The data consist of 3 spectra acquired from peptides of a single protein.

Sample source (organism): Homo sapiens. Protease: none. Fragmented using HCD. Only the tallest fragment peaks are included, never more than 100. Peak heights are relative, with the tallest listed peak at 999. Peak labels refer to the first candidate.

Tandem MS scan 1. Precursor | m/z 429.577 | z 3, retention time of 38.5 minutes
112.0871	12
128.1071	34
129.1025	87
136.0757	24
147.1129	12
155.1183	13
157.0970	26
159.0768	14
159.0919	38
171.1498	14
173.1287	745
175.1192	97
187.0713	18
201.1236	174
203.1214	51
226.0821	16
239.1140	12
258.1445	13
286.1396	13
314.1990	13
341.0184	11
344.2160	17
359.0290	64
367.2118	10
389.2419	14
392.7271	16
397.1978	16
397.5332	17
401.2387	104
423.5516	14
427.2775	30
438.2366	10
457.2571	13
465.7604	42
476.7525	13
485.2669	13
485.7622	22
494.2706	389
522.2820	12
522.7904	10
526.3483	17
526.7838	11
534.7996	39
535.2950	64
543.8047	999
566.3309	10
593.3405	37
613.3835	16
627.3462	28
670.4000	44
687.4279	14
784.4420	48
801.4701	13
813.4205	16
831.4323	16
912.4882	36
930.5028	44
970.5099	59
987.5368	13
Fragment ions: 175.1192 = y1 +R, 687.4279 = y6, 344.2160 = y6²⁺, 801.4701 = y7 +N, 401.2387 = y7²⁺, 465.7604 = y8²⁺ +E, 987.5368 = y9 +G, 494.2706 = y9²⁺, 543.8047 = y10²⁺ +V, 593.3405 = y11²⁺ +V, 201.1236 = b2 +TV, 427.2775 = y3-NH3, 526.3483 = y4-NH3, 613.3835 = y5-NH3, 670.4000 = y6-NH3, 784.4420 = y7-NH3, 392.7271 = y7-NH3²⁺, 970.5099 = y9-NH3, 485.2669 = y9-H2O²⁺, 485.7622 = y9-NH3²⁺, 534.7996 = y10-H2O²⁺, 535.2950 = y10-NH3²⁺, 173.1287 = a2, 129.1025 = int. VG-CO, 157.0970 = int. VG, 159.0768 = int. GE-CO, 187.0713 = int. GE, 286.1396 = int. VGE, 112.0871 = immonium R-NH3
Sequence: TVVGENGSVLRR
ID confidence: high
Close rivals: -

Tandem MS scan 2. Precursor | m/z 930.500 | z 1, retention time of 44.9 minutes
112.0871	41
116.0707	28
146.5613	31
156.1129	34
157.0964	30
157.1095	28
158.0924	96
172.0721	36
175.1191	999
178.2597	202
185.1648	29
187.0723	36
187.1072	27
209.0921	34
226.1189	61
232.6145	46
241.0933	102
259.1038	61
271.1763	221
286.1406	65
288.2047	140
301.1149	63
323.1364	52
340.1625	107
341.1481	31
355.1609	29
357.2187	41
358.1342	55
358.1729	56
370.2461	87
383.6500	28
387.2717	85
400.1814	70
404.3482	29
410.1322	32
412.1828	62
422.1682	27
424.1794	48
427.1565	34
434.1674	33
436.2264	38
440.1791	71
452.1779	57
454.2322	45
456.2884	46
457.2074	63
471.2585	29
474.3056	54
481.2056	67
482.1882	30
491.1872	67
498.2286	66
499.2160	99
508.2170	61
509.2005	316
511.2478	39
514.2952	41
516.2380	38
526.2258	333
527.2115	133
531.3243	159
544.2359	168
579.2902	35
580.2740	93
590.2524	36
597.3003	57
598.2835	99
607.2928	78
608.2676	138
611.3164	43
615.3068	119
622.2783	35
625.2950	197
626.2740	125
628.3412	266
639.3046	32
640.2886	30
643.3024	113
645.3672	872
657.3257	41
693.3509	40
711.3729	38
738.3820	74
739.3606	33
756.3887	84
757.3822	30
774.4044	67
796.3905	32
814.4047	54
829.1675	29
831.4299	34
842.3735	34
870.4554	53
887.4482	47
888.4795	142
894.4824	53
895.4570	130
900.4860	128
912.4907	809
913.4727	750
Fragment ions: 175.1191 = y1 +R, 288.2047 = y2 +L, 387.2717 = y3 +V, 474.3056 = y4 +S, 531.3243 = y5 +G, 645.3672 = y6 +N, 774.4044 = y7 +E, 831.4299 = y8 +G, 157.0964 = b2 +VG, 286.1406 = b3 +E, 400.1814 = b4 +N, 457.2074 = b5 +G, 544.2359 = b6 +S, 643.3024 = b7 +V, 756.3887 = b8 +L, 157.1095 = y1-H2O, 456.2884 = y4-H2O, 514.2952 = y5-NH3, 628.3412 = y6-NH3, 757.3822 = y7-NH3, 814.4047 = y8-NH3, 440.1791 = b5-NH3, 526.2258 = b6-H2O, 527.2115 = b6-NH3, 625.2950 = b7-H2O, 626.2740 = b7-NH3, 738.3820 = b8-H2O, 739.3606 = b8-NH3, 516.2380 = a6, 615.3068 = a7, 912.4907 = prec-H2O, 913.4727 = prec-NH3, 172.0721 = int. NG, 187.0723 = int. GE, 187.1072 = int. SV, 241.0933 = int. NGS-H2O, 259.1038 = int. NGS, 301.1149 = int. GEN, 358.1342 = int. GENG, 358.1729 = int. NGSV, 112.0871 = immonium R-NH3
Sequence: VGENGSVLR
ID confidence: high
Close rivals: -

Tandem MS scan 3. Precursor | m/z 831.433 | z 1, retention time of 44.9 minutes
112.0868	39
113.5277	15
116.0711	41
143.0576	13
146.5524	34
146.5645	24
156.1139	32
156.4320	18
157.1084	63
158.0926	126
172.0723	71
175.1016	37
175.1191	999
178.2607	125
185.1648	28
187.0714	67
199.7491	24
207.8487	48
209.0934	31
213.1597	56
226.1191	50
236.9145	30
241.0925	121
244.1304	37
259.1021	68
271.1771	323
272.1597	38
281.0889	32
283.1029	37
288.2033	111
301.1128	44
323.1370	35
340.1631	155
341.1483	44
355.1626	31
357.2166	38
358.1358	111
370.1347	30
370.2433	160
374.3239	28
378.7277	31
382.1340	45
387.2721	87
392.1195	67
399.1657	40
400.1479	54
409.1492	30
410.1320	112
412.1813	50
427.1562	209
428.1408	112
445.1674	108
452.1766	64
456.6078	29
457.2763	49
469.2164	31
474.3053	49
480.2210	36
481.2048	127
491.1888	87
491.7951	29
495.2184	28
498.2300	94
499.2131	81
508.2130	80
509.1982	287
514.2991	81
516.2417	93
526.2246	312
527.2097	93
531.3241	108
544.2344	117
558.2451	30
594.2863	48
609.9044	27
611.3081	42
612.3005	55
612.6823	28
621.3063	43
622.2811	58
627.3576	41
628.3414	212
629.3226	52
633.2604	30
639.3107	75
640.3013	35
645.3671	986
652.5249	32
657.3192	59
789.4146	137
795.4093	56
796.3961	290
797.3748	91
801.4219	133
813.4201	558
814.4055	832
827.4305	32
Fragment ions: 175.1191 = y1 +R, 288.2033 = y2 +L, 387.2721 = y3 +V, 474.3053 = y4 +S, 531.3241 = y5 +G, 645.3671 = y6 +N, 187.0714 = b2 +GE, 301.1128 = b3 +N, 358.1358 = b4 +G, 445.1674 = b5 +S, 544.2344 = b6 +V, 657.3192 = b7 +L, 157.1084 = y1-H2O, 457.2763 = y4-NH3, 514.2991 = y5-NH3, 627.3576 = y6-H2O, 628.3414 = y6-NH3, 427.1562 = b5-H2O, 428.1408 = b5-NH3, 526.2246 = b6-H2O, 527.2097 = b6-NH3, 639.3107 = b7-H2O, 516.2417 = a6, 629.3226 = a7, 813.4201 = prec-H2O, 814.4055 = prec-NH3, 172.0723 = int. NG, 185.1648 = int. VL-CO, 213.1597 = int. VL, 226.1191 = int. GSV-H2O, 241.0925 = int. NGS-H2O, 244.1304 = int. GSV, 259.1021 = int. NGS, 112.0868 = immonium R-NH3
Sequence: GENGSVLR
ID confidence: high
Close rivals: -

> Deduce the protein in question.
Inner centromere protein (INCENP, Q9NQS7).

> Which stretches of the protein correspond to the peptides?
TVVGENGSVLRR (112-123), VGENGSVLR (114-122), GENGSVLR (115-122).

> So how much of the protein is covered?
The protein has 918 residues and they cover 12 of them (1%).